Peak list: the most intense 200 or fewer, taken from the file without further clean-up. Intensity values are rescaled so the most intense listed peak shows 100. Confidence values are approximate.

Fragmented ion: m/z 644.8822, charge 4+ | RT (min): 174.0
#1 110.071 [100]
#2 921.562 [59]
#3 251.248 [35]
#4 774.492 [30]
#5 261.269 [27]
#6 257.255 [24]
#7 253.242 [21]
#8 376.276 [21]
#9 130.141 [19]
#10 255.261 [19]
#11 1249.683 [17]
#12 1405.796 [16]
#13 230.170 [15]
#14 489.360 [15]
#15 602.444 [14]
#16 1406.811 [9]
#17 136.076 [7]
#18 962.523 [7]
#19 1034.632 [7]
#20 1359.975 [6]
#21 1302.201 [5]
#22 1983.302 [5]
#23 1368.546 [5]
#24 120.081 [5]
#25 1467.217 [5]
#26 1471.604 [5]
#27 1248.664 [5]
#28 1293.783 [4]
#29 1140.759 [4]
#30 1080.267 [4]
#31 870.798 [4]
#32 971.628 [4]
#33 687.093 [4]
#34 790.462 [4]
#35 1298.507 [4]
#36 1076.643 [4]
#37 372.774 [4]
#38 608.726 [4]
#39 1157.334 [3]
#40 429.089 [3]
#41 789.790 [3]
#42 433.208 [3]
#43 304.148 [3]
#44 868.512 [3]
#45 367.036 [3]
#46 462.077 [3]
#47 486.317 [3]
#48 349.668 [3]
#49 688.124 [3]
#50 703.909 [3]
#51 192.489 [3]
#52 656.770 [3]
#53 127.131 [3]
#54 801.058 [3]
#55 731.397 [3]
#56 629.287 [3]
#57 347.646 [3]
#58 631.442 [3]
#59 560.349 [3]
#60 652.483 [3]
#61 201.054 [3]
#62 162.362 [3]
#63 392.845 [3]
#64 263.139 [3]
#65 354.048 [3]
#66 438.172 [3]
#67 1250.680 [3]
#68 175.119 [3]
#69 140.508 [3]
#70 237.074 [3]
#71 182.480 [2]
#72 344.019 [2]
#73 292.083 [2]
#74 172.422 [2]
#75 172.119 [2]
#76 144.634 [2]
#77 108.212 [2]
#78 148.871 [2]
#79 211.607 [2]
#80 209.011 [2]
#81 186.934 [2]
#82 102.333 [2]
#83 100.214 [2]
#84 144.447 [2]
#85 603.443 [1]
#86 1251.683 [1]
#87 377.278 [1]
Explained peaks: 110.071: H immonium; 921.562: y6; 774.492: y5; 376.276: y1; 130.141: tag reporter; 1405.796: b9; 230.170: cleaved tag; 489.360: y2; 602.444: y3; 1406.811: b9 iso1; 136.076: Y immonium; 120.081: F immonium; 971.628: b5; 433.208: IFGD internal; 486.317: b5^2; 127.131: tag reporter; 263.139: YV internal; 603.443: y3 iso1; 377.278: y1 iso1
Sequence: (tmt)-GK(tmt)DVLYVGDHIFGDILK(tmt) (0.99)
Calculated mass: 2575.4982 Da
Error: +0.6 ppm
Intensity explained: 49%
Backbone bonds with an ion: 7 of 16
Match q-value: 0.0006
Source protein: 5'-nucleotidase (MGAL_10B076097, A0A8B6C013)
Precursor neutral mass: 2575.500 Da
Residues whose order the peaks leave open: G1-L5, Y6-D9, H10-I11, G13-D14

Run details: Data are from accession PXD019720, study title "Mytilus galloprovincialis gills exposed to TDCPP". The analysed material came from Mytilus galloprovincialis. Experimental condition: run type: fraction series; material: gills; mixed conditions: control, solvent control (acetone) and TDCPP 10 µg/L at 7 and 28 days; extract: high pH reversed-phase peptide fraction; fraction: fraction 6. The peptides result from digestion with trypsin. Source instrument: LTQ Orbitrap Elite.